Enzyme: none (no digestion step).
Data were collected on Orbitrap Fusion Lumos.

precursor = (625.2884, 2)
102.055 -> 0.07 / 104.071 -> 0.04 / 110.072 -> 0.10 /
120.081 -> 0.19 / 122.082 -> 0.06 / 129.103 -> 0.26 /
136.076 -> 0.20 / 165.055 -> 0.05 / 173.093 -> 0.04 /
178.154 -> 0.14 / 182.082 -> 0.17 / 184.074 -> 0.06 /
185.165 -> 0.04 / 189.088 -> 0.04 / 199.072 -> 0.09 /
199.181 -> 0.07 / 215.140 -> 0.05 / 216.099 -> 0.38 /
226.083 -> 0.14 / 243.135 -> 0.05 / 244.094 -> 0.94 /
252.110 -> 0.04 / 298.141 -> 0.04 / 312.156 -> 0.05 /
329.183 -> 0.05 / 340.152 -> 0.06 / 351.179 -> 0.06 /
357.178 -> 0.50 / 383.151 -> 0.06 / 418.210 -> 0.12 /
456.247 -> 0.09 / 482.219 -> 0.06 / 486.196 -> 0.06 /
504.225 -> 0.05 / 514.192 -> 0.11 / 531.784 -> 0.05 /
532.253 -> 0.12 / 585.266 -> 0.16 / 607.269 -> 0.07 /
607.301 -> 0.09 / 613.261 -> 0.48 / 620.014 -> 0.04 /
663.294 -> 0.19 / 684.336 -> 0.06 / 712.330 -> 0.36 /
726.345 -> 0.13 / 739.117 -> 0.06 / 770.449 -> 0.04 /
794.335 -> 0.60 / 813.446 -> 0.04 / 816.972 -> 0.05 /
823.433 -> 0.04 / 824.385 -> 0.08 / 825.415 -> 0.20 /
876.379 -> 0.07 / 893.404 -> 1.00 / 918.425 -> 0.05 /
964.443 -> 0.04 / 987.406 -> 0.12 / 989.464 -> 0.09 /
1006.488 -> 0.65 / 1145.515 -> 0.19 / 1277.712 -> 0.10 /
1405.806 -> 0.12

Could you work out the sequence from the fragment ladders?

Precursor neutral mass is 1248.562 Da (m/z 625.2884, charge state 2+).

Reading the y ions from the C-terminus, with water plus a proton (19.018) as the start:
y1 182.082: +163.064 = Y
y3 418.210: +236.128 = maybe H + V; order not shown
y4 532.253: +114.043 = N
y5 663.294: +131.041 = M
y6 794.335: +131.041 = M
y7 893.404: +99.069 = V
y8 1006.488: +113.084 = L/I
Step from the last y ion to MH+: 243.08 = maybe D + Q, or E + N, or G + W; order not shown

Reading from the N-terminal end, the b series starts at a proton (1.007):
b2 244.094: +243.087 = maybe D + Q, or E + N, or G + W; order not shown
b3 357.178: +113.084 = L/I
b4 456.247: +99.069 = V

From these steps alone: (243.087 Da)LVMMN(236.128 Da)Y. Each L may be isoleucine.

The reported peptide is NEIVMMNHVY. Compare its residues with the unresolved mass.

243.087: NE, 243.086 by calculation
236.128: HV, 236.127 by calculation
Total: 1248.563 Da calculated, 1248.562 Da from the precursor.

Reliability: near certain, 99%
Peaks accounted for: 102.06 -> imm(E), 110.07 -> imm(H), 136.08 -> imm(Y), 182.08 -> y1, 215.14 -> int EI-CO, 216.10 -> a2, 226.08 -> b2-H2O, 243.14 -> int EI, 244.09 -> b2, 252.11 -> int NH, 329.18 -> a3, 340.15 -> b3-NH3, 351.18 -> int NHV, 357.18 -> b3, 383.15 -> int MNH, 418.21 -> y3, 456.25 -> b4, 482.22 -> int MNHV, 514.19 -> int MMNH, 532.25 -> y4, 663.29 -> y5, 794.34 -> y6, 876.38 -> y7-NH3, 893.40 -> y7, 989.46 -> y8-NH3, 1006.49 -> y8